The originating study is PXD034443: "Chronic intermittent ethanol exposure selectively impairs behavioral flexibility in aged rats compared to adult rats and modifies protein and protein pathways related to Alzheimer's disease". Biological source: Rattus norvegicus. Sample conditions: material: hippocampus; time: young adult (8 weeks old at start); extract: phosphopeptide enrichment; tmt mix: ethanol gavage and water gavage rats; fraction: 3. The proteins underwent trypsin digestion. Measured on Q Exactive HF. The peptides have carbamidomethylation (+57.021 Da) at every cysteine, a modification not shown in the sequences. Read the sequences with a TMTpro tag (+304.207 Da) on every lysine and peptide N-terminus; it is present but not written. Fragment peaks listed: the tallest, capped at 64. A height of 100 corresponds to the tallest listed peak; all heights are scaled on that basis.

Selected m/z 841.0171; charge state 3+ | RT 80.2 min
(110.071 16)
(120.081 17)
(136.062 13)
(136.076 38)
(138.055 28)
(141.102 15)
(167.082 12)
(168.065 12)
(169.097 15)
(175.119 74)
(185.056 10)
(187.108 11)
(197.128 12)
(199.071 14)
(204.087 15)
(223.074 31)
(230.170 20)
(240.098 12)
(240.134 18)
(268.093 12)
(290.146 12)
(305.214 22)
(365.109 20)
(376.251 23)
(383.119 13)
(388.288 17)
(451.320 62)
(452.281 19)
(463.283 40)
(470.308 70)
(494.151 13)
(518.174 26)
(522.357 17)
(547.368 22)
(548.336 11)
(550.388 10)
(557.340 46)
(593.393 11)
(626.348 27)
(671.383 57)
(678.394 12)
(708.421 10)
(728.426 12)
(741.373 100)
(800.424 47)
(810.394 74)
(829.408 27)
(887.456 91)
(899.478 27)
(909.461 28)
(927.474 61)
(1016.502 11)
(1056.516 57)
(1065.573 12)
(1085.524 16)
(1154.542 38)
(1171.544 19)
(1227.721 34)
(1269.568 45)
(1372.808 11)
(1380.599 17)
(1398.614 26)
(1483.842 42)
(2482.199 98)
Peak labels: 136.076 imm(Y) | 169.097 internal-SV-H2O | 175.119 y1 | 187.108 internal-SV | 197.128 internal-PV | 305.214 intact tag | 376.251 b1 | 463.283 b2 | 470.308 y4 | 557.340 y5 | 626.348 b3 | 671.383 y6 | 741.373 b4 | 800.424 y7 | 810.394 b5-H2O | 887.456 y8 | 899.478 a6 | 909.461 b6-H2O | 927.474 b6 | 1016.502 y9 | 1056.516 b7 | 1085.524 y10-H3PO4 | 1171.544 b8
ID: ASYDSVEDS(+79.97)S(+79.97)ESENSPVVR
Reliability: 0.99
Elemental formula: C91[13C]7H156N24[15N]2O47P2; Theoretical neutral mass: 2520.0267 Da; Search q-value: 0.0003; Protein: Protein piccolo (Pclo, Q9JKS6); Protein's organism: Rattus norvegicus